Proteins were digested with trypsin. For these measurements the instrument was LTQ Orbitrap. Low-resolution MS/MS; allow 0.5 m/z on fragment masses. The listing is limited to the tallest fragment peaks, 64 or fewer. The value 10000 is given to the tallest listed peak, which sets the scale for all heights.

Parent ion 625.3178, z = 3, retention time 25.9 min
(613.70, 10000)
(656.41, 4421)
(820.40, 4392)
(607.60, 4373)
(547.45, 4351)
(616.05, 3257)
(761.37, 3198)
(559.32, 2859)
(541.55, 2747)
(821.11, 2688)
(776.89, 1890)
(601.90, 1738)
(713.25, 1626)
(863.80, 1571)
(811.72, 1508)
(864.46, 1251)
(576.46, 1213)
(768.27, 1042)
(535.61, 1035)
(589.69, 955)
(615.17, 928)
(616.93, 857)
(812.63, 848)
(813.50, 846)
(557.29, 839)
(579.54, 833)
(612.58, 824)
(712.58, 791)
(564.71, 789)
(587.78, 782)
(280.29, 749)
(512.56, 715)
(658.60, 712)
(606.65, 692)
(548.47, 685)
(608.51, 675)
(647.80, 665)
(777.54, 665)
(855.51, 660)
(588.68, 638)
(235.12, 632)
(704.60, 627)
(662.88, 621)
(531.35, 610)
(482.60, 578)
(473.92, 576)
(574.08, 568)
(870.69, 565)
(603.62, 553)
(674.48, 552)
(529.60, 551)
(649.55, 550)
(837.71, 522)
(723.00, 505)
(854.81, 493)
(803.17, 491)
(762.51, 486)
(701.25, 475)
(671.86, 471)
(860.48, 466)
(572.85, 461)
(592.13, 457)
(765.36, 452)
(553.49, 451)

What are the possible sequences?
FSSQIHNNGQSDFR(+6.02)PK(+6.02)
Certainty: confident, 99%

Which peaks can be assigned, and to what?
235.12 → b2
473.92 → y8²⁺
547.45 → y14³⁺
557.29 → b10²⁺
559.32 → y4
576.46 → y15³⁺
587.78 → y10²⁺
656.41 → y11²⁺
674.48 → y5
713.25 → y12²⁺
761.37 → y6
762.51 → y6 M+1
776.89 → y13²⁺
820.40 → y14²⁺
863.80 → y15²⁺